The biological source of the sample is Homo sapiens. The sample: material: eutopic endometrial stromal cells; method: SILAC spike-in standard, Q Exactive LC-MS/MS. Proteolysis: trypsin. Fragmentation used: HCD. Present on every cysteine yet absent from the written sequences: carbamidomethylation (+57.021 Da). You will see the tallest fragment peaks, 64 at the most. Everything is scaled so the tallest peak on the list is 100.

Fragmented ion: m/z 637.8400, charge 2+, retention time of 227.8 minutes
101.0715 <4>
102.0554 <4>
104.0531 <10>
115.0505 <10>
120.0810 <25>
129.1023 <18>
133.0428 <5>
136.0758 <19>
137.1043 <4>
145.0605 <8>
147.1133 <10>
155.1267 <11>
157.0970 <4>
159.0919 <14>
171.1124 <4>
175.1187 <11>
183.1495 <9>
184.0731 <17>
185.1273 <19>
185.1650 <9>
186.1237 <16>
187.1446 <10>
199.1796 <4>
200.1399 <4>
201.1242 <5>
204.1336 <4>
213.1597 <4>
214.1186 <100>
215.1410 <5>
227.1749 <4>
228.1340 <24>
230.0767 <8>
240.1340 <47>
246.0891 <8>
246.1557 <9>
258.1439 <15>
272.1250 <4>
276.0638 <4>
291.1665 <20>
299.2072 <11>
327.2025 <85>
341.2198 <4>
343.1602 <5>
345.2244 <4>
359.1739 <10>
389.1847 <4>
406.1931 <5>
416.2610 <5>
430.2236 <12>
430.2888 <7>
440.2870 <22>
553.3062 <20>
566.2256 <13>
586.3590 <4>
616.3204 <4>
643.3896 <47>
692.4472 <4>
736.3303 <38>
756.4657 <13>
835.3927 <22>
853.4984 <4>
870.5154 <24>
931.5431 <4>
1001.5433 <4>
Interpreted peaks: b1 at 115.0505, y1-H2O at 129.1023, C(cam) immonium at 133.0428, SG internal at 145.0605, y1 at 147.1133, VG internal at 157.0970, GL internal at 171.1124, VL-CO internal at 185.1650, a2 at 186.1237, LL-CO internal at 199.1796, y2 at 204.1336, VL internal at 213.1597, b2 at 214.1186, LL internal at 227.1749, CD internal at 276.0638, y3 at 291.1665, a3 at 299.2072, b3 at 327.2025, y4 at 406.1931, b4 at 440.2870, y5 at 566.2256, y7 at 736.3303, y8 at 835.3927
Likeliest peptide: [Carbamyl]-AVLLVGLCDSGK
How sure: confident
PTMs: carbamylation on the N-terminus; Elemental formula: C54H95N15O18S; Calculated mass: 1273.6700 Da; Matched intensity: 47%; Taxon: Homo sapiens; Observed mass: 1273.665 Da